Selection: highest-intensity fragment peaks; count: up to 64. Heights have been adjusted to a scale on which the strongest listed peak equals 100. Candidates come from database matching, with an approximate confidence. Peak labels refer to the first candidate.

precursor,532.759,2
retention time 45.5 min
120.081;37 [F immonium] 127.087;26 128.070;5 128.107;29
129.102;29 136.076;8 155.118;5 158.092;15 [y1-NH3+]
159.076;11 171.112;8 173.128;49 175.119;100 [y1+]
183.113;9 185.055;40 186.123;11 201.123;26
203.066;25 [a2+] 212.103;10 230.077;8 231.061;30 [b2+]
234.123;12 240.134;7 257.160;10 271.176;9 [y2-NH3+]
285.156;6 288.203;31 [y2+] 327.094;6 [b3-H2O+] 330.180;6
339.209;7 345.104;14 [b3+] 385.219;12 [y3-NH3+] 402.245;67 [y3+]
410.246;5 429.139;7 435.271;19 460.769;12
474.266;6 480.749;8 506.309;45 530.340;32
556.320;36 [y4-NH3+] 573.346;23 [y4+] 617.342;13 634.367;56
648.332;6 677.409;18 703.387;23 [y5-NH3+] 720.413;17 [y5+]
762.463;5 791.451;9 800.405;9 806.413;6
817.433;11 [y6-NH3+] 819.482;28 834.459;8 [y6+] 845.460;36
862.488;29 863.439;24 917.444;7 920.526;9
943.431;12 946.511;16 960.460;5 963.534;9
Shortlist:
1. DDNFK(+43.01)NLR [0.90]
Mods: carbamylation on K5
Intensity explained: 38%
Bond coverage: 6 of 7
Organism: Salpingoeca rosetta

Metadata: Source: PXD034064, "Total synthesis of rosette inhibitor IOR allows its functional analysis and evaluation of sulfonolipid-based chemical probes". Peptides were produced with trypsin as the protease.